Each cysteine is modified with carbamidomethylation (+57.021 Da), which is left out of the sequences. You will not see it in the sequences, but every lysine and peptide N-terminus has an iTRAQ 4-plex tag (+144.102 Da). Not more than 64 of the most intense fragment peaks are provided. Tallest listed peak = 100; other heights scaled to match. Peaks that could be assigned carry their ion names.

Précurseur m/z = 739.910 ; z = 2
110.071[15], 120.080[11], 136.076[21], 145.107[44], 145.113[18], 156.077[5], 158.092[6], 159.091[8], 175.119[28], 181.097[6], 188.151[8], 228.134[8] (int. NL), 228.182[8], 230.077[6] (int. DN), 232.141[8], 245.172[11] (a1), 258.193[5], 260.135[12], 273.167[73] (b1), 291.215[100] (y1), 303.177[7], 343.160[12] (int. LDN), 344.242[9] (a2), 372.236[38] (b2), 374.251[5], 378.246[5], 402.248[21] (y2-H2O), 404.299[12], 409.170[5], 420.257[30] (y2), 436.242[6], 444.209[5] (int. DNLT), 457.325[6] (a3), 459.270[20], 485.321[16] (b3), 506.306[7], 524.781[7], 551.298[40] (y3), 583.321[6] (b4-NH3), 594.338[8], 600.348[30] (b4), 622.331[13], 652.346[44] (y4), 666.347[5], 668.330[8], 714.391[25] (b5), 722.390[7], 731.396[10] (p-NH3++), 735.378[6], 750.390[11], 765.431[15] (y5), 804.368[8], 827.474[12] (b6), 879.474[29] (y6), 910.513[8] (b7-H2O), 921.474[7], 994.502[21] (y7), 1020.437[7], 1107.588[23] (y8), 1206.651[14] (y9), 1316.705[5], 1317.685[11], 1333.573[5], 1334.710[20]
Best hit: QVLDNLTMEK 99%
Formula: C58[13C]6H111N15[15N]2O20S
Calculated monoisotopic mass: 1477.8054 Da
Cleavages seen: 9 of 9
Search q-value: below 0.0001
Source protein: Keratin, type I cytoskeletal 9 (KRT9, P35527)
Location: 262-271
Observed mass: 1477.805 Da

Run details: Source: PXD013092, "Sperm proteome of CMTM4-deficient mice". The sample under study is from Mus musculus. Recorded for this sample: material: sperm; itraq mix: Cmtm4 knockout and wild type. Proteolytic enzyme: trypsin. Instrument | Q Exactive.